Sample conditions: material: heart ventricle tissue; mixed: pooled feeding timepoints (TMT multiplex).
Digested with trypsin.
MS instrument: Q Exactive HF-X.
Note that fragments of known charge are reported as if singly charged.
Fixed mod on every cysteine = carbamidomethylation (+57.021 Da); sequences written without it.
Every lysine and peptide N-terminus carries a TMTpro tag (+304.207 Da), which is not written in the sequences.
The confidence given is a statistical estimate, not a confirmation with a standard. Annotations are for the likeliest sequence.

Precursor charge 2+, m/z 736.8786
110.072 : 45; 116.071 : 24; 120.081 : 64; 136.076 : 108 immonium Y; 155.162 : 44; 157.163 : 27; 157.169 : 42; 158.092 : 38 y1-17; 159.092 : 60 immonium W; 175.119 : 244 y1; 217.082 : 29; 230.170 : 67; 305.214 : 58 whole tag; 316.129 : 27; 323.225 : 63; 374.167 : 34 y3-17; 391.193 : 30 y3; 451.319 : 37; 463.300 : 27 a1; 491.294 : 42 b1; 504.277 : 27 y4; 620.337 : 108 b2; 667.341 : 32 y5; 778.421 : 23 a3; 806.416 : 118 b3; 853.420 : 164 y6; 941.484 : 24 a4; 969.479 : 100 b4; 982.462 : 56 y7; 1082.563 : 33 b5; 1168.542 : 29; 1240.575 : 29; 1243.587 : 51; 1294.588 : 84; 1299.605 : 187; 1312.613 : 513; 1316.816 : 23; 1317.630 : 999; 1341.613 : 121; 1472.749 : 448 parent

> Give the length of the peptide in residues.
Number of residues: 8.

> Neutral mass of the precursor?
1471.743 Da. Working: subtract the proton mass 1.00728 from the m/z, then multiply by 2.

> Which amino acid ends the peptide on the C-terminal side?
Arginine (R)

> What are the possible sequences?
WEWYLSER
Probability correct: 99%

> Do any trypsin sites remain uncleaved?
Missed cleavages: none.

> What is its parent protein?
Protein ADP-ribosylarginine hydrolase-like (LOC103050993, A0A9F2QAA2), residues 235 to 242.

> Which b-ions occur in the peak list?
b1, b2, b3, b4 and b5.

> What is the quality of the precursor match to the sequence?
Calc. m/z 736.8783, error +0.4 ppm.